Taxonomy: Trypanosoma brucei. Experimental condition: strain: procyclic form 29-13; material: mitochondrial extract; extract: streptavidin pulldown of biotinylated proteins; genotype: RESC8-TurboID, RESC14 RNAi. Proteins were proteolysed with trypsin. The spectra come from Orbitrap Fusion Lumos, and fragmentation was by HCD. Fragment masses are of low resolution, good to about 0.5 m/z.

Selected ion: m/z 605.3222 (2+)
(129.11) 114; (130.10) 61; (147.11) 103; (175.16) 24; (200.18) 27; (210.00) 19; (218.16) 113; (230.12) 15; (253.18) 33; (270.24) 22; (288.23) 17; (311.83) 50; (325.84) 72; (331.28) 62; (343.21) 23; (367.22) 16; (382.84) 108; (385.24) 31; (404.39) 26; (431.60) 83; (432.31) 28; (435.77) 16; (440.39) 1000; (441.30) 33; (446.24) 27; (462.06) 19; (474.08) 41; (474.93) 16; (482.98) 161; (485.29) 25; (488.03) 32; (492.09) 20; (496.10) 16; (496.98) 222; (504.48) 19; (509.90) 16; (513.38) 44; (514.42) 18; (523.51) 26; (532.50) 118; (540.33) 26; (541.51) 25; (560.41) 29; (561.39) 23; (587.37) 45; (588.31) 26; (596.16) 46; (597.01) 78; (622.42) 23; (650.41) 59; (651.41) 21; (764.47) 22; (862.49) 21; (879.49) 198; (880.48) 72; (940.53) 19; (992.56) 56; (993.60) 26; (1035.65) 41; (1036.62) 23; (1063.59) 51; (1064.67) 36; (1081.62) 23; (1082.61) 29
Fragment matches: {"147.11": "y1", "218.16": "y2", "331.28": "y3", "446.24": "y4", "560.41": "y5", "270.24": "b2", "385.24": "b3", "513.38": "b5", "650.41": "b6", "764.47": "b7", "382.84": "b7^2+", "879.49": "b8", "440.39": "b8^2+", "992.56": "b9", "496.98": "b9^2+", "1063.59": "b10", "532.50": "b10^2+", "129.11": "y1-H2O", "200.18": "y2-H2O", "253.18": "b2-NH3", "367.22": "b3-H2O", "862.49": "b8-NH3", "485.29": "a5", "622.42": "a6", "514.42": "b5 13C", "651.41": "b6 13C", "880.48": "b8 13C", "993.60": "b9 13C", "1064.67": "b10 13C"}
Candidate sequences:
* LRDGAHNDLAK (confidence 99%)
PTMs: none
Theoretical neutral mass: 1208.6262 Da
Precursor mass error: +3.0 ppm
Intensity explained: 69%
Bond coverage: 8 of 10
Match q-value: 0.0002
Observed mass: 1208.630 Da
Stretches of unproven order: L1-R2, G4-A5